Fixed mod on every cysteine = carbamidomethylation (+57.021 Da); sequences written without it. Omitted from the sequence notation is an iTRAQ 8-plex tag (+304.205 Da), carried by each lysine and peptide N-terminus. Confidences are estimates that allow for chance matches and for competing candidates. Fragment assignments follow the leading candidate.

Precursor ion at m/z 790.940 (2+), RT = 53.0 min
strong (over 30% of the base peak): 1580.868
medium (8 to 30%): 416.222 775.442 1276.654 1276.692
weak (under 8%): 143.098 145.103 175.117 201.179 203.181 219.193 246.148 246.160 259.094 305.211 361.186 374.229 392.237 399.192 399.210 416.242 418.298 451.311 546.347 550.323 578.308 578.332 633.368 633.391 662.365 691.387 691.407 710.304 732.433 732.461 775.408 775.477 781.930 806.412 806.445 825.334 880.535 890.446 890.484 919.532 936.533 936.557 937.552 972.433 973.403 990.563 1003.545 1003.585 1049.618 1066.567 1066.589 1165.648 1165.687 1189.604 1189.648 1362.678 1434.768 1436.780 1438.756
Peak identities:
175.117  y1 +R
416.222  y4 +PGS
662.365  y6 +FV
775.442  y7 +L
890.484  y8 +D
1003.545  y9 +L
1189.648  y10 +W
578.332  b2 +SW
691.407  b3 +L
806.445  b4 +D
919.532  b5 +L
1066.589  b6 +F
1165.648  b7 +V
399.192  y4-NH3
550.323  a2
781.930  prec-H2O²⁺
1580.868  prec
305.211  whole tag
Matches:
1. SWLDLFVPGSR 90%
2. SWLDIFVPGSR 10%
The sequence fits with Ile and with Leu.
Calculated mass: 1579.8665 Da
Backbone bonds with an ion: 8 of 10
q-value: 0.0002

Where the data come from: Sampled organism(s): Arachis hypogaea. Conditions of this sample: run type: fraction series; material: shell; extract: high-pH reversed-phase peptide fraction; itraq channels: mixed treatment conditions. The proteins had been digested by trypsin. Mass spectrometer: TripleTOF 5600.